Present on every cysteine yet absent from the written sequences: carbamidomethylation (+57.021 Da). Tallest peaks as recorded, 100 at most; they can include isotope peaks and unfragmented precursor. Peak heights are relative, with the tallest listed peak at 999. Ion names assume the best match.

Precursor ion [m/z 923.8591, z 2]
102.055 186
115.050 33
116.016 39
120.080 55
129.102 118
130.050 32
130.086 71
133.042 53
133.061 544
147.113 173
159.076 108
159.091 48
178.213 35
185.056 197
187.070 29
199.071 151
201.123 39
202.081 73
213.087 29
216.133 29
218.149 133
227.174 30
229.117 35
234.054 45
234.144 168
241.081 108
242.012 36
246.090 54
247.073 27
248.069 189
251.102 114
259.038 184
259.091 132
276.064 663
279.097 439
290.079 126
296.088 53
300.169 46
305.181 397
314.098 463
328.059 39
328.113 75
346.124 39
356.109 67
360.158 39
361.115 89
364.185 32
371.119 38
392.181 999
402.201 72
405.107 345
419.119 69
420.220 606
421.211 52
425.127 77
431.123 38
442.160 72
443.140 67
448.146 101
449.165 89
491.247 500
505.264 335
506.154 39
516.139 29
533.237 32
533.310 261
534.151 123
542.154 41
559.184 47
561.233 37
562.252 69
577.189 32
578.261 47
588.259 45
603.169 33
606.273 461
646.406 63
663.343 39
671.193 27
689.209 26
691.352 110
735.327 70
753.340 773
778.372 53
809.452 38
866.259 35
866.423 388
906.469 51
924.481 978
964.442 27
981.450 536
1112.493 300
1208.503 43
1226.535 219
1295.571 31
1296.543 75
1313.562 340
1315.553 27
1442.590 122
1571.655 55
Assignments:
* 147.11 = y1
* 218.15 = y2
* 305.18 = y3
* 491.25 = y5
* 606.27 = y6
* 753.34 = y7
* 866.42 = y8
* 981.45 = y9
* 1112.49 = y10
* 1226.54 = y11
* 1313.56 = y12
* 1442.59 = y13
* 1571.66 = y14
* 276.06 = b2
* 405.11 = b3
* 534.15 = b4
* 866.26 = b7
* 129.10 = y1-H2O
* 130.09 = y1-NH3
* 201.12 = y2-NH3
* 402.20 = y4-H2O
* 588.26 = y6-H2O
* 735.33 = y7-H2O
* 1295.57 = y12-H2O
* 1296.54 = y12-NH3
* 516.14 = b4-H2O
* 603.17 = b5-H2O
* 248.07 = a2
* 506.15 = a4
* 159.08 = int(SA)
* 187.07 = int(DA)
* 202.08 = int(SN)
* 229.12 = int(DI)
* 241.08 = int(EE-H2O)
* 246.09 = int(NM)
* 247.07 = int(MD)
* 259.09 = int(EE)
* 290.08 = int(CE)
* 328.11 = int(EES-H2O)
* 346.12 = int(EES)
* 360.16 = int(MDI)
* 361.12 = int(NMD)
* 419.12 = int(CEE)
* 448.15 = int(SNMD)
* 449.17 = int(FDAD)
* 102.06 = imm(E)
* 120.08 = imm(F)
* 133.04 = imm(C(cam))
Proposed peptide: DCEESNMDIFDADSAK - 99%
Formula: C73H111N19O33S2
Matched intensity: 52%
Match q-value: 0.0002
Precursor neutral mass: 1845.704 Da
Stretches of unproven order: D1-C2, A12-D13

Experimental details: Enzyme used for proteolysis: trypsin. These spectra were measured on Orbitrap Fusion Lumos.